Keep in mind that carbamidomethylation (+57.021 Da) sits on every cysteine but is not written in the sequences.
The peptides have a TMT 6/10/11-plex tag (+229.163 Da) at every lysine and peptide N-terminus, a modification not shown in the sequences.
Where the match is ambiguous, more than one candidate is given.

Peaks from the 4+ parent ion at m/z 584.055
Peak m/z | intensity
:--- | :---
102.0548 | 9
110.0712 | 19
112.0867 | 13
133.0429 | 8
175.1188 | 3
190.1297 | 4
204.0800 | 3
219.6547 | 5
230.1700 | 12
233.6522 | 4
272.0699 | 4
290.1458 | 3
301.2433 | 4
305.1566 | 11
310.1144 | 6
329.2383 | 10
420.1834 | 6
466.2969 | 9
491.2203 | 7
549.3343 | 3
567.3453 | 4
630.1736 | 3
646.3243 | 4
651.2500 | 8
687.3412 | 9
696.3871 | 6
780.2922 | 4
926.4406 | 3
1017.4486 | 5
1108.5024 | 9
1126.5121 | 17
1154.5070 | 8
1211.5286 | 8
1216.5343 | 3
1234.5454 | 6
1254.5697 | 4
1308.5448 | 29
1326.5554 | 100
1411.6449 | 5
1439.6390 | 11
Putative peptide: ATEDEGSEQKIPEATNR
Confidence in the match: about even, 60%
Neutral mass: 2332.191 Da
Fragment ions:
175.12,y1
687.34,y6
646.32,b4
102.05,E immonium
112.09,R-17 immonium
230.17,tag ion

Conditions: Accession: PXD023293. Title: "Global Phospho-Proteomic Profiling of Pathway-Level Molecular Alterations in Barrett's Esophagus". The sample is from Homo sapiens. Recorded for this sample: material: esophageal biopsy; multiplexed: Barrett's esophagus, paired adjacent normal and non-Barrett's control biopsies. The proteins underwent trypsin digestion. The peptides were measured on Q Exactive HF-X. The software merged each recognised isotope cluster into one peak at charge 1.